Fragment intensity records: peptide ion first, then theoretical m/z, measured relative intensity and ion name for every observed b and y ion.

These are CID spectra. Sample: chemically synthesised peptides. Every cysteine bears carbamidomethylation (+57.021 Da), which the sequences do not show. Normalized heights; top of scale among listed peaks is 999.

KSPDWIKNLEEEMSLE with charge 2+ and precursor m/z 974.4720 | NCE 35
<pre>
348.177   10 [y(3)]
428.214   90 [b(4)]
479.217   30 [y(4)]
485.261   20 [b(8) 2+]
606.325   20 [b(10) 2+]
608.260   30 [y(5)]
614.293   80 [b(5)]
667.829   10 [y(11) 2+]
670.846   30 [b(11) 2+]
727.377   270 [b(6)]
735.367   50 [b(12) 2+]
737.302   60 [y(6)]
760.869   20 [y(12) 2+]
800.887   150 [b(13) 2+]
818.382   40 [y(13) 2+]
844.403   360 [b(14) 2+]
855.472   150 [b(7)]
866.345   110 [y(7)]
900.945   999 [b(15) 2+]
910.425   90 [y(15) 2+]
1082.599   140 [b(9)]
1093.472   20 [y(9)]
1211.642   150 [b(10)]
1221.567   200 [y(10)]
1334.651   70 [y(11)]
1340.684   130 [b(11)]
1469.727   120 [b(12)]
1520.730   170 [y(12)]
1600.768   40 [b(13)]
1687.800   20 [b(14)]
1732.810   60 [y(14)]
1819.842   20 [y(15)]
</pre>